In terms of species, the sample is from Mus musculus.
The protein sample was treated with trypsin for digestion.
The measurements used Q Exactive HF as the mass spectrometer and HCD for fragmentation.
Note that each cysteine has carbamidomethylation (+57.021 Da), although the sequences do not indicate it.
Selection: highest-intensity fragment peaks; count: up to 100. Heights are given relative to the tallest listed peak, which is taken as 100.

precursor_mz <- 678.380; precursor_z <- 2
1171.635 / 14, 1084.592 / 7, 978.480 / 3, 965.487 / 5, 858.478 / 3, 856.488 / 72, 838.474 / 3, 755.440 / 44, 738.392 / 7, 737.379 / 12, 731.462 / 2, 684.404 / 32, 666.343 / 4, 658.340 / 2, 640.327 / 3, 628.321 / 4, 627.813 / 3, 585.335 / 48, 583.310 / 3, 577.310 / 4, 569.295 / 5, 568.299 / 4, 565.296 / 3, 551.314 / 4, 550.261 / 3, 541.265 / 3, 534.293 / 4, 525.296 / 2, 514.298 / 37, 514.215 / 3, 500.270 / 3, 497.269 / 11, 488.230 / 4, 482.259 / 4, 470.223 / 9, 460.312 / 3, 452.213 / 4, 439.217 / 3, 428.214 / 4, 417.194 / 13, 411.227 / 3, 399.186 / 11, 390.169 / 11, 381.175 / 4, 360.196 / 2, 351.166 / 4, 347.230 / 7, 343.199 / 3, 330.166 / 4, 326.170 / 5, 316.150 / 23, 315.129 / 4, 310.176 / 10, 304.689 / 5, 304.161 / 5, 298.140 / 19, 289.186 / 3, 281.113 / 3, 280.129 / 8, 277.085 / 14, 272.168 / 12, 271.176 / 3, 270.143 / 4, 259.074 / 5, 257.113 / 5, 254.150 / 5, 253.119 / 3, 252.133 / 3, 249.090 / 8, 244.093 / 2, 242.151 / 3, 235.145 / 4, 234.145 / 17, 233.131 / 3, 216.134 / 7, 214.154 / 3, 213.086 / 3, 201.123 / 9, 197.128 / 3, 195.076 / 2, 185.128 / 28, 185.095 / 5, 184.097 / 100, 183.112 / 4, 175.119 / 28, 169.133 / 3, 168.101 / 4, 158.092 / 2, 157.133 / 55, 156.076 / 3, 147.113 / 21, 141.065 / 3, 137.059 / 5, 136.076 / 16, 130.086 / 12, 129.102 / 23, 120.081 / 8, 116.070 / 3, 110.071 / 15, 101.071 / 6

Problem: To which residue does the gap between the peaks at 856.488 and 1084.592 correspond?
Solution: Peak-to-peak difference 228.104; matches lysine (K) with succinylation, residue mass 228.111.

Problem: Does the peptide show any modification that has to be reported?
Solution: Yes; succinylation on K4.

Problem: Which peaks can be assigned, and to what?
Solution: 175.12 = y1 | 304.16 = y2 | 514.30 = y4 | 585.34 = y5 | 684.40 = y6 | 755.44 = y7 | 856.49 = y8 | 1084.59 = y9 | 1171.64 = y10 | 185.13 = b2 | 500.27 = b4 | 158.09 = y1-NH3 | 497.27 = y4-NH3 | 838.47 = y8-H2O | 534.29 = y9-NH3^2+ | 577.31 = y10-H2O^2+ | 254.15 = b3-H2O | 482.26 = b4-H2O | 583.31 = b5-H2O | 157.13 = a2 | 183.11 = int IS-H2O | 201.12 = int IS | 242.15 = int AVA | 298.14 = int SK[+100.0160]-H2O | 316.15 = int SK[+100.0160] | 330.17 = int K[+100.0160]T | 343.20 = int TAVA | 399.19 = int SK[+100.0160]T-H2O | 417.19 = int SK[+100.0160]T

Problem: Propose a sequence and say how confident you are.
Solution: AISK[+100.0160]TAVAPIER (prob. 90%)